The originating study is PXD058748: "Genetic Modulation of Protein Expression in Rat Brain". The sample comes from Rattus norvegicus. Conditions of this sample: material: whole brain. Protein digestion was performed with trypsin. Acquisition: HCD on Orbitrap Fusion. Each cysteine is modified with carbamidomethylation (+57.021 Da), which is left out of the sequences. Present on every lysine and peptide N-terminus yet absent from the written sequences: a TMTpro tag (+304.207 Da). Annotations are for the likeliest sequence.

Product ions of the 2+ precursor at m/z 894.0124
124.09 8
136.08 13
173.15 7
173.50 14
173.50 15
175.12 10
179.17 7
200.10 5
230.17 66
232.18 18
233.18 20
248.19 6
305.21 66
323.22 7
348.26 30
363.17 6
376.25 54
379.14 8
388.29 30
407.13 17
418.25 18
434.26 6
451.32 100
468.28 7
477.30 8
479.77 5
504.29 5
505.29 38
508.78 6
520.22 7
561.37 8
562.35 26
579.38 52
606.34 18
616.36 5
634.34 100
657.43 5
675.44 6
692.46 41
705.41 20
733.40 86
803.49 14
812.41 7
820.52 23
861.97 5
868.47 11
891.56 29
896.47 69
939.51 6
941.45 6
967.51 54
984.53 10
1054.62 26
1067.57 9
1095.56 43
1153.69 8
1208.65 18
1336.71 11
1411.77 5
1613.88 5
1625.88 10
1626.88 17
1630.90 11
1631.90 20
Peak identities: 451.32 is y_1+ +K | 579.38 is y_2+ +Q | 692.46 is y_3+ +L | 820.52 is y_4+ +Q | 891.56 is y_5+ +A | 1054.62 is y_6+ +Y | 1153.69 is y_7+ +V | 1411.77 is y_9+ +EE | 376.25 is b_1+ +A | 505.29 is b_2+ +E | 634.34 is b_3+ +E | 733.40 is b_4+ +V | 896.47 is b_5+ +Y | 967.51 is b_6+ +A | 1095.56 is b_7+ +Q | 1208.65 is b_8+ +L | 1336.71 is b_9+ +Q | 561.37 is y_2-H2O+ | 562.35 is y_2-NH3+ | 675.44 is y_3-NH3+ | 803.49 is y_4-NH3+ | 348.26 is a_1+ | 477.30 is a_2+ | 606.34 is a_3+ | 705.41 is a_4+ | 868.47 is a_5+ | 939.51 is a_6+ | 1067.57 is a_7+ | 200.10 is internal-AQ | 363.17 is internal-YAQ | 136.08 is Imm-Y | 305.21 is tag ion
Leading candidate: AEEVYAQLQK (99%)
Intensity explained: 72%
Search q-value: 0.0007
Protein: Coiled-coil and C2 domain-containing protein 1B (Cc2d1b, Q5FVK6)
Residues: 608-617
Measured neutral mass: 1786.010 Da